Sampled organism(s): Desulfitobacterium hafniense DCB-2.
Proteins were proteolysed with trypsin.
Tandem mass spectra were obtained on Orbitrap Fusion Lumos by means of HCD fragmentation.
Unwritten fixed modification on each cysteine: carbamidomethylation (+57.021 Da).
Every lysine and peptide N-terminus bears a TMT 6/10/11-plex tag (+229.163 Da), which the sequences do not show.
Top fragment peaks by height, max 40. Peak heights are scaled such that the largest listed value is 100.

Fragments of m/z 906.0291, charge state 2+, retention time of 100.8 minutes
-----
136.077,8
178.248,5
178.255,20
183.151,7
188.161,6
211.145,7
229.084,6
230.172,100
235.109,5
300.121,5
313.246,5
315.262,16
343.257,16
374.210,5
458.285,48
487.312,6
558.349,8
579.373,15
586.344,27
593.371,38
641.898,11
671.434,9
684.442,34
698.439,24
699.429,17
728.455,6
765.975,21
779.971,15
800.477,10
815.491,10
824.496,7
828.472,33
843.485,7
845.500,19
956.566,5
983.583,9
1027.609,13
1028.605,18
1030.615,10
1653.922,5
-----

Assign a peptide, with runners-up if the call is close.
IDQLEKPIYAY
Probability: 99%

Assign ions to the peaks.
136.08 imm Y; 183.15 int(PI-CO); 211.15 int(PI); 230.17 intact tag; 235.11 y2-H2O; 315.26 a1; 343.26 b1; 374.21 int(PIY); 458.29 b2; 487.31 int(EK); 558.35 a3; 586.34 b3; 593.37 b6++; 641.90 b7++; 671.43 a4; 698.44 b8++; 699.43 b4; 728.46 int(QLEK); 779.97 b9++; 800.48 a5; 815.49 b10++; 828.47 b5; 983.58 y6

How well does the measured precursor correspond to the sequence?
From the calculated m/z, 906.0214, an error of +8.5 ppm follows.